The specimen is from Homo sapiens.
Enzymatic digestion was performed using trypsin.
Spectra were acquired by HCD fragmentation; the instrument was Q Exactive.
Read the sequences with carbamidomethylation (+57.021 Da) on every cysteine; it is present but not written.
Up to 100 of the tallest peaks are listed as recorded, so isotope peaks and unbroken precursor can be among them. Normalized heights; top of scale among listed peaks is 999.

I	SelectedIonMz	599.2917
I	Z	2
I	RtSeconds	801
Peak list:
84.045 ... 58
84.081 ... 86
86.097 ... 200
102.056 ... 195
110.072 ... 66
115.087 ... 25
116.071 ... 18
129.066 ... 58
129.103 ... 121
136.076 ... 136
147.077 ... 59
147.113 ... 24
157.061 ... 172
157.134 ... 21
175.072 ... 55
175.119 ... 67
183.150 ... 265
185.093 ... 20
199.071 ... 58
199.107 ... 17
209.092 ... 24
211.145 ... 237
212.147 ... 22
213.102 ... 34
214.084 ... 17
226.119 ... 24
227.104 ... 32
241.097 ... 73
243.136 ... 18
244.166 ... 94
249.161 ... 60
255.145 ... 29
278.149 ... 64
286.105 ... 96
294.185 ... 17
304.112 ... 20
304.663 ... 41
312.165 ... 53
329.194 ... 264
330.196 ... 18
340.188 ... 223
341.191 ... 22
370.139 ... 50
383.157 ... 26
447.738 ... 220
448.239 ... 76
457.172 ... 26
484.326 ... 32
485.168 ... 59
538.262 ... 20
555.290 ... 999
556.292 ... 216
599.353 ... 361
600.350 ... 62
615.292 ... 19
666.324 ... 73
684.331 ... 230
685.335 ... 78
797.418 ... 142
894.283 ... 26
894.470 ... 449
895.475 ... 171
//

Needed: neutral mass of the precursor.
Taking the proton mass 1.00728 off the m/z and then multiplying by 2 gives 1196.569 Da.

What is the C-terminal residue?
The residue is arginine (R).

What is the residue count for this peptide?
11 residues in total.

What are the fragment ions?
E-H2O immonium: 84.045
L/I immonium: 86.097
E immonium: 102.056
a2: 147.077
b2-H2O: 157.061
b2: 175.072
y1: 175.119
internal PL-CO: 183.150
internal EP-CO: 199.107
internal EP-H2O: 209.092
internal PL: 211.145
internal PL iso1: 212.147
internal EP: 227.104
internal LE: 243.136
y5^2: 278.149
b3-H2O: 286.105
b3: 304.112
y3-NH3: 312.165
y3: 329.194
y3 iso1: 330.196
internal EPL: 340.188
internal EPL iso1: 341.191
b4-H2O: 383.157
y8^2: 447.738
y8^2 iso1: 448.239
y5-NH3: 538.262
y5: 555.290
y5 iso1: 556.292
y6-H2O: 666.324
y6: 684.331
y6 iso1: 685.335
y7: 797.418
y8: 894.470
y8 iso1: 895.475

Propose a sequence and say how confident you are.
SSEPLEPEPGR
Posterior probability: 0.99

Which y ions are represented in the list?
y1, y3, y5, y6, y7 and y8.

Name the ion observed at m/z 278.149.
The signal at m/z 278.149 is annotated y5^2: the last 5 residues (PEPGR), charge 2+.

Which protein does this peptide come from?
Prolyl hydroxylase EGLN2 (EGLN2, Q96KS0), residues 21 to 31.